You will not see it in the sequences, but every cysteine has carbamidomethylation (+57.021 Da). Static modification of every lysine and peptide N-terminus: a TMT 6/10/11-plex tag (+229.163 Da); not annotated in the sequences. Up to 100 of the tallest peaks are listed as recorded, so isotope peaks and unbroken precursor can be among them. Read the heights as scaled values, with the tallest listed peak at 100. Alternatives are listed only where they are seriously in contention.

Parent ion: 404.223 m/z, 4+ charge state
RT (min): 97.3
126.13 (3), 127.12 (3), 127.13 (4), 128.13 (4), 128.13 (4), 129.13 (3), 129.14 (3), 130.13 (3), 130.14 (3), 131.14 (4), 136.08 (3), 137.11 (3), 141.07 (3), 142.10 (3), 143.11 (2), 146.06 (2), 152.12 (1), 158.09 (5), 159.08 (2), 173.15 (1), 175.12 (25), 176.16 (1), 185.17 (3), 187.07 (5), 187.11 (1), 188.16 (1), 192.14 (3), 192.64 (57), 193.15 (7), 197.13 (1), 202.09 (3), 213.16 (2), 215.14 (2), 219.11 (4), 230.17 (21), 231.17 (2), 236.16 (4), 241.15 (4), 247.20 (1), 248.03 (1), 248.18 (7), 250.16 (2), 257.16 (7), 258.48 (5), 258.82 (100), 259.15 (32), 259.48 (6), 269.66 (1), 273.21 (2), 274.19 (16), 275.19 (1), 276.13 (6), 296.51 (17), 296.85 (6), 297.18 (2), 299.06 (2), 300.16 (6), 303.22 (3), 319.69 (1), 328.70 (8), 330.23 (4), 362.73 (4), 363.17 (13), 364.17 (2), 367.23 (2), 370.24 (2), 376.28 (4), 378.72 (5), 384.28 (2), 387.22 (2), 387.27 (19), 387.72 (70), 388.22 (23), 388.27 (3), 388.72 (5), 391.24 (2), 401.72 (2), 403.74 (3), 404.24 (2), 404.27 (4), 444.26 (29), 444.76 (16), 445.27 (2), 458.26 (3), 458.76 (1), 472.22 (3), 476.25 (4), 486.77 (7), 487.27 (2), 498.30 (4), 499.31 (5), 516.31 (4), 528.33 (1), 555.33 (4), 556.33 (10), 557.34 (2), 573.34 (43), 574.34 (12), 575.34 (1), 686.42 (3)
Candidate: M(+15.99)ISGMYLGEIVR
ID confidence: 0.50
Could also be: MISGM(+15.99)YLGEIVR (0.40)
Measured neutral mass: 1612.863 Da
Marked peaks (top candidate): reporter = 126.13 | reporter = 127.12 | reporter = 127.13 | reporter = 128.13 | reporter = 128.13 | reporter = 129.13 | reporter = 129.14 | reporter = 130.13 | reporter = 130.14 | reporter = 131.14 | immonium Y = 136.08 | y1-NH3 = 158.09 | y1 = 175.12 | cleaved tag = 230.17 | cleaved tag iso1 = 231.17 | y2-NH3 = 257.16 | y2 = 274.19 | y2 iso1 = 275.19 | internal-LGE = 300.16 | y3-NH3 = 370.24 | y3 = 387.27 | prec-CH4SO++++ = 388.22 | y3 iso1 = 388.27 | y4-H2O = 498.30 | y4 = 516.31 | y5-H2O = 555.33 | y5 = 573.34 | y5 iso1 = 574.34 | y5 iso2 = 575.34 | y6 = 686.42

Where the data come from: The sample analysed here came from Homo sapiens. The enzyme used for digestion was trypsin. Setup: Q Exactive, HCD.